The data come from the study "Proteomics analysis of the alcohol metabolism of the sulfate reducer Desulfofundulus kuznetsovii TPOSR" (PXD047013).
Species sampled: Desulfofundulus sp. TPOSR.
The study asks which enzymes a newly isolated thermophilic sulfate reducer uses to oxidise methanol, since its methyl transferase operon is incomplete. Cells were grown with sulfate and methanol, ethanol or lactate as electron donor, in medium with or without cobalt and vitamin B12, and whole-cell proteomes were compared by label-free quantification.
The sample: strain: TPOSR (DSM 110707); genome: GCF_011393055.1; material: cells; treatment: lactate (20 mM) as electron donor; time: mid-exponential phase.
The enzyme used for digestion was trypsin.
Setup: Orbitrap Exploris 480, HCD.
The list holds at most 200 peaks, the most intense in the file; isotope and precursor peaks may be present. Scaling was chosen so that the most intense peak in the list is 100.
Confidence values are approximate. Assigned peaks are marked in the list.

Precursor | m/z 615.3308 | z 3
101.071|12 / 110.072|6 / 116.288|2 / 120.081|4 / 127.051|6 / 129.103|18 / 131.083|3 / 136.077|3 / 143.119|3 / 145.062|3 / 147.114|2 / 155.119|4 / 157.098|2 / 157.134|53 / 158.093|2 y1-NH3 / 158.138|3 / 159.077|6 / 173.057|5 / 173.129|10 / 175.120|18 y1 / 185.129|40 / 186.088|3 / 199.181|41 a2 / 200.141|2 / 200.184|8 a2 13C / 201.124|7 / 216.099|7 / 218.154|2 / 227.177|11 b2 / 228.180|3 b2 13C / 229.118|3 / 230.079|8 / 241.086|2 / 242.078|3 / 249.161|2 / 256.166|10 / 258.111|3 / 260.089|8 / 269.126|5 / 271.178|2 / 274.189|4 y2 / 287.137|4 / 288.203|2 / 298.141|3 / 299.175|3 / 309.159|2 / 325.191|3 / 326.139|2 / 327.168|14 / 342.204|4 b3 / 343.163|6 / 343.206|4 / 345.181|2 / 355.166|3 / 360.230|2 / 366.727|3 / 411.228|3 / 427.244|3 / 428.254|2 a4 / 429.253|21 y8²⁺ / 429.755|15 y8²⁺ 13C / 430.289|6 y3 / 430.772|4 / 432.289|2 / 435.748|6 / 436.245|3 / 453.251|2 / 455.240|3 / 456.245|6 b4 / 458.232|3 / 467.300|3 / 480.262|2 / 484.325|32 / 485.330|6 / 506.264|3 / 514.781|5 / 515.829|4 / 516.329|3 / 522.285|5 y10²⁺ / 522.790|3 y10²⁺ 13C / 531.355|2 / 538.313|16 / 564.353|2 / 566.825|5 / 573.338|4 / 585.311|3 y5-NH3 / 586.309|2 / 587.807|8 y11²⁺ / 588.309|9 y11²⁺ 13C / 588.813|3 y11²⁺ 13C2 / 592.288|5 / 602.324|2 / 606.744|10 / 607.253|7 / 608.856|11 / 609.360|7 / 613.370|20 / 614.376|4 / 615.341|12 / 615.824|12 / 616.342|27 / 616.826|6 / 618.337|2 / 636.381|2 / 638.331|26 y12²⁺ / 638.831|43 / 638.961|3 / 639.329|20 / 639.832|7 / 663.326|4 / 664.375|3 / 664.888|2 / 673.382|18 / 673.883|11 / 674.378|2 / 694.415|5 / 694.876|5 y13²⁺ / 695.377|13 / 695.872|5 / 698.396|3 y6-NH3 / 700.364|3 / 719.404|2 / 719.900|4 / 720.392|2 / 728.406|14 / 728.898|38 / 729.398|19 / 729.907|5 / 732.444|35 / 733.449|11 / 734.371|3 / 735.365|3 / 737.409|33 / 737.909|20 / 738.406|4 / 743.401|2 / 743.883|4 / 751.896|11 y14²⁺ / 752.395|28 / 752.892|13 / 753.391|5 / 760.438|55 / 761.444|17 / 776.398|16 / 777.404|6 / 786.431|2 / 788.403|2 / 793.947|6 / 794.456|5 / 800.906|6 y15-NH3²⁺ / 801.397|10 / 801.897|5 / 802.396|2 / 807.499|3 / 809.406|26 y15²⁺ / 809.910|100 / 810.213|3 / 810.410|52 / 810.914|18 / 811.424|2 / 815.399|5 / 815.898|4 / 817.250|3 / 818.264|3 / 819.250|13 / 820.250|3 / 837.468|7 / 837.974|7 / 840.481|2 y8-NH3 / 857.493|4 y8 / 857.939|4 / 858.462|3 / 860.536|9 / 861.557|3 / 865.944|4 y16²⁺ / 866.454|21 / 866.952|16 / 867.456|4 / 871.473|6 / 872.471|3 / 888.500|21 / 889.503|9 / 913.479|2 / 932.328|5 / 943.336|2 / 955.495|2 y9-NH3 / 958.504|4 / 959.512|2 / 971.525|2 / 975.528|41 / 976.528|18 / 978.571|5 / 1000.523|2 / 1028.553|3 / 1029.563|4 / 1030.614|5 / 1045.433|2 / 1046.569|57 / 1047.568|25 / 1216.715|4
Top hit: IIDNITMADAAIGDRVR
Certainty: very strong, 99%
PTMs: none
Chemical formula: C77H134N24O26S
Calculated monoisotopic mass: 1842.9622 Da
Bond coverage: 11 of 16
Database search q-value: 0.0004
Precursor neutral mass: 1842.971 Da
Residues the ladder does not order: A8-D9, A10-D14